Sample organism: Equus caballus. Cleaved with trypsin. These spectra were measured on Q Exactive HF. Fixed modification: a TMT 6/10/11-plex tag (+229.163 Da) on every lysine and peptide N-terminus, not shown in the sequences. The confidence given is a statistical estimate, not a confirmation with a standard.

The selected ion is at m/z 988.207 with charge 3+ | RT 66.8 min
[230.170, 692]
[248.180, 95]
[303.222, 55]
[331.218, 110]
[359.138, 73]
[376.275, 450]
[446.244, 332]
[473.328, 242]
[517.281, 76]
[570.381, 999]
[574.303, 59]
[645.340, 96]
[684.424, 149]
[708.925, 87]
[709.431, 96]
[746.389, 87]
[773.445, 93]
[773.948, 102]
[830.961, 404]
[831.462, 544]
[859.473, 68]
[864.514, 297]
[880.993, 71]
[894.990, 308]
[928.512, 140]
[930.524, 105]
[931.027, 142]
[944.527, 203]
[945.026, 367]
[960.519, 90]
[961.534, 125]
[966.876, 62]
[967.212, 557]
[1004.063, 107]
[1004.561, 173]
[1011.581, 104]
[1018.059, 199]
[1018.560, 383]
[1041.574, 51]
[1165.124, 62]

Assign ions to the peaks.
- 376.275: y1
- 473.328: y2
- 570.381: y3
- 684.424: y4
- 831.462: y5
- 928.512: y6
- 331.218: b1
- 446.244: b2
- 517.281: b3
- 574.303: b4
- 645.340: b5
- 746.389: b6
- 859.473: b7
- 960.519: b8
- 708.925: b10++
- 773.445: b11++
- 830.961: b12++
- 894.990: b13++
- 944.527: b14++
- 1018.059: b15++
- 864.514: y6-CH4SO
- 1011.581: y7-CH4SO
- 1041.574: b9-H2O
- 303.222: a1
- 966.876: parent-CH4SO+++
- 359.138: internal-PM(+15.99)N
- 230.170: cleaved tag
- 709.431: b10++ iso1
- 773.948: b11++ iso1
- 945.026: b14++ iso1
- 1018.560: b15++ iso1

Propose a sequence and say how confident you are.
TDAGATLTVKEDQVFPM(+15.99)NPPK
Confidence in the match: high

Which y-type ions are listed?
y1, y2, y3, y4, y5 and y6.